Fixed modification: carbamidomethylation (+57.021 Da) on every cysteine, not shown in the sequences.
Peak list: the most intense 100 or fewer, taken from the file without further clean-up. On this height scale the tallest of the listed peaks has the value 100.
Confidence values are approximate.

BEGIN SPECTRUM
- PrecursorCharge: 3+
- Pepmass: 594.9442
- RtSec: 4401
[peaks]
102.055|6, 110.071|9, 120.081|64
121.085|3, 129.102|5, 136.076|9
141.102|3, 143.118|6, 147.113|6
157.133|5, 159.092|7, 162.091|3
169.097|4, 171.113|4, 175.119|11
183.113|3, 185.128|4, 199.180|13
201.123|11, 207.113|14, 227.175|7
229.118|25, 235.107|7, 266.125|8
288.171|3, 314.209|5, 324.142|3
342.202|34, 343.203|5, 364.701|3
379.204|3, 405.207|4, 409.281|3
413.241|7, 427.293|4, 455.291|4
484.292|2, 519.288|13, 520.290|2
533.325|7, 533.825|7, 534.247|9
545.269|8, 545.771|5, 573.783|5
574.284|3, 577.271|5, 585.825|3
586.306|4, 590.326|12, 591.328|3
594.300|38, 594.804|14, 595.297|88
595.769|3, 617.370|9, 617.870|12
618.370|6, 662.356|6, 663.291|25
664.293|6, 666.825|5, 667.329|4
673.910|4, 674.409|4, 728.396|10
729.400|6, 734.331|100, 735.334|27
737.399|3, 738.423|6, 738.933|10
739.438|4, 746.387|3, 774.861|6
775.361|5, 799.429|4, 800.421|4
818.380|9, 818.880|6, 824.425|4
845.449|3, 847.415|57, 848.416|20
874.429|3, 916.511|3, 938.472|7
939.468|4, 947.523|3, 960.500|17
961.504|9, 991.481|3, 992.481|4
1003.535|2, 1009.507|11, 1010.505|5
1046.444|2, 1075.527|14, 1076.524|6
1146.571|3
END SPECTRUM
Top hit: FSTDWHANSFAGSTVR (0.99)
Calculated monoisotopic mass: 1781.8121 Da | Precursor mass error: -0.8 ppm | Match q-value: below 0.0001 | Order taken from the database: T3-D4, G12-V15
Labelled peaks:
110.071 imm(H)
120.081 imm(F)
121.085 imm(F) M+1
159.092 imm(W)
175.119 y1
207.113 a2
235.107 b2
519.288 y5
520.290 y5 M+1
573.783 y11^2+
574.284 y11^2+ M+1
590.326 y6
591.328 y6 M+1
666.825 y12^2+
667.329 y12^2+ M+1
737.399 y7
774.861 y14^2+
775.361 y14^2+ M+1
818.380 y15^2+
818.880 y15^2+ M+1
824.425 y8
938.472 y9
939.468 y9 M+1
991.481 y10-H2O
992.481 y10-NH3
1009.507 y10
1010.505 y10 M+1
1046.444 b9
1146.571 y11
Probably co-isolated: LDIIAEETER/2 at m/z 594.81, with b2 229.118, b3 342.202, y3 405.207, y5 663.291, y6 734.331, y7 847.415, y8 960.500, y9 1075.527

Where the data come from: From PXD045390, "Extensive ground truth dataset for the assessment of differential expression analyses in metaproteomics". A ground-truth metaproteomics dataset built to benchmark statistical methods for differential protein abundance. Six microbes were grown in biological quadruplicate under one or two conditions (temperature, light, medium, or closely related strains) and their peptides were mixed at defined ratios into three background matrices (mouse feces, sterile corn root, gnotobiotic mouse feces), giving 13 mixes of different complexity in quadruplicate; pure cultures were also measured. Digestion was done with trypsin. Instrument: Orbitrap Exploris 480 (fragmentation by HCD).